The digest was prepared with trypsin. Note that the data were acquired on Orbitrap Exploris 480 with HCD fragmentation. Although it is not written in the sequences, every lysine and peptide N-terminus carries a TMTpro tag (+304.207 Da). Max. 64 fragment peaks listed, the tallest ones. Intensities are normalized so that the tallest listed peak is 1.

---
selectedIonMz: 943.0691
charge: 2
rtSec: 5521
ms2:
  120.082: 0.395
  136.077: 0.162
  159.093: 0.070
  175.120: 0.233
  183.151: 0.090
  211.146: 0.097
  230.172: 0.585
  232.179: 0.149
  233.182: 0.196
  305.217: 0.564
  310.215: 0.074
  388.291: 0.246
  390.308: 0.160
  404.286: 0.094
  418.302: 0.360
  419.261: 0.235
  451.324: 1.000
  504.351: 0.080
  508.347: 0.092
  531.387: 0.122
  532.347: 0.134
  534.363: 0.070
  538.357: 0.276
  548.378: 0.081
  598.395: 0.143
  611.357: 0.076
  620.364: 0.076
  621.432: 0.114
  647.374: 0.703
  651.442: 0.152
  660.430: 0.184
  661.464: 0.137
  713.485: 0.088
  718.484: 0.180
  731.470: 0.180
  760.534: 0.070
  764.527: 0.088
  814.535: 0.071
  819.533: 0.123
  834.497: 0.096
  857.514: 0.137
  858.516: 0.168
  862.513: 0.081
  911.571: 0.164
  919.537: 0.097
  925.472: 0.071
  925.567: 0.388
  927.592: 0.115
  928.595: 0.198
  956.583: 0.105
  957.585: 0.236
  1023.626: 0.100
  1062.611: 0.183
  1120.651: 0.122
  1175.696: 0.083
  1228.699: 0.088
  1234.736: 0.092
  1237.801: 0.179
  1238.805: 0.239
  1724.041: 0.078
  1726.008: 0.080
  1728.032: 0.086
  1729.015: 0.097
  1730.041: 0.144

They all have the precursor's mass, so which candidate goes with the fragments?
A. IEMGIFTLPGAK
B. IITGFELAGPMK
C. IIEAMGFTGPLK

The answer is C. Matched b and y ions per candidate: 2 for A, 3 for B and 11 for C.

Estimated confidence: confident, 99%
Fragment matches:
451.324 y1+
661.464 y3+
718.484 y4+
819.533 y5+
1023.626 y7+
418.302 b1+
531.387 b2+
660.430 b3+
731.470 b4+
862.513 b5+
919.537 b6+
390.308 a1+
120.082 imm. F
305.217 tag ion